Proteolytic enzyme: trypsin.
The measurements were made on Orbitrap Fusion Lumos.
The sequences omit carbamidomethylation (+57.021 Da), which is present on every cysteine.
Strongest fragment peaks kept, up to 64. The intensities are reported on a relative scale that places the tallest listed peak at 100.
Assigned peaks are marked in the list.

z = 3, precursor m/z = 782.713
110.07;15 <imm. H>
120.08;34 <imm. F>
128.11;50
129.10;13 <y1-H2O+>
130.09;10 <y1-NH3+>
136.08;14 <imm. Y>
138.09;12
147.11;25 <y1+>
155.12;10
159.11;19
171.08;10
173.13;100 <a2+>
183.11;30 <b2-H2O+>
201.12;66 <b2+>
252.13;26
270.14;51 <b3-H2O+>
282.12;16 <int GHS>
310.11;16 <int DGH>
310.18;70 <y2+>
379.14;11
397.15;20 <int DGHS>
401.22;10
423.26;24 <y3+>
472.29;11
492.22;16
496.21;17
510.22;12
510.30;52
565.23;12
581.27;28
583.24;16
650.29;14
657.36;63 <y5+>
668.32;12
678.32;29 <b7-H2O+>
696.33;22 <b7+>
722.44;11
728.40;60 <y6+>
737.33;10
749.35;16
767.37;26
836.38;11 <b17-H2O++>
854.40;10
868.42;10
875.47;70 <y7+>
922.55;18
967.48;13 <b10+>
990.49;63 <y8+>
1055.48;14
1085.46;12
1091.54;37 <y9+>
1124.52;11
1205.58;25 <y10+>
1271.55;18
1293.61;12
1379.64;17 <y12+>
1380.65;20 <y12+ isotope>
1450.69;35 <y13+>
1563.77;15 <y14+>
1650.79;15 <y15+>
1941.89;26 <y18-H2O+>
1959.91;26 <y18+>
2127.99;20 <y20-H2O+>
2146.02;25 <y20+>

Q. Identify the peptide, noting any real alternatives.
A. VTSVDGHSLASSNTDFAFSLYK
Certainty: 0.99

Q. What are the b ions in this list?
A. b2, b7 and b10.

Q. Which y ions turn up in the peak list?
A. y1, y2, y3, y5, y6, y7, y8, y9, y10, y12, y13, y14, y15, y18 and y20.

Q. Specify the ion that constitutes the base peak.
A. The signal at m/z 173.13 corresponds to a2+, namely the first 2 residues (VT), charge 1+, minus CO.

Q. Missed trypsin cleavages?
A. Missed cleavages: none.